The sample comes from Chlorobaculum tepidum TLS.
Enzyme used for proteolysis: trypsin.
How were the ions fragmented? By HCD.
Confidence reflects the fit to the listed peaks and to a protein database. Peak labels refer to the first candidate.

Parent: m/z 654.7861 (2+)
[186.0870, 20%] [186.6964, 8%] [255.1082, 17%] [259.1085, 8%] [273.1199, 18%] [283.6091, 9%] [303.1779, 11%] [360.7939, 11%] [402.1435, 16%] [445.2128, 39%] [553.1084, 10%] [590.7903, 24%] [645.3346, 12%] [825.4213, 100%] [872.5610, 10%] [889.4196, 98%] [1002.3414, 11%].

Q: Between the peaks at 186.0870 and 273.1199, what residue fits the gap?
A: The gap comes to 87.0329. The residue that fits is serine (S), residue mass 87.0320.

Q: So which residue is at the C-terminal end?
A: Arginine (R)

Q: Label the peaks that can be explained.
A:
303.1779	y2 +QR
645.3346	y5 +DNI
889.4196	y7 +PM(+15.99)
445.2128	y7²⁺
186.0870	b2 +AN
273.1199	b3 +S
825.4213	y7-CH4SO
255.1082	b3-H2O
402.1435	b4-H2O

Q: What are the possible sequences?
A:
- ANSM(+15.99)PM(+15.99)DNIQR | 0.99

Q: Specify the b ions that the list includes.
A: b2 and b3.

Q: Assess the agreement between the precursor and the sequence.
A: Theory gives m/z 654.7872; the error is then -1.7 ppm.

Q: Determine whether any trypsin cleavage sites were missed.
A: None present.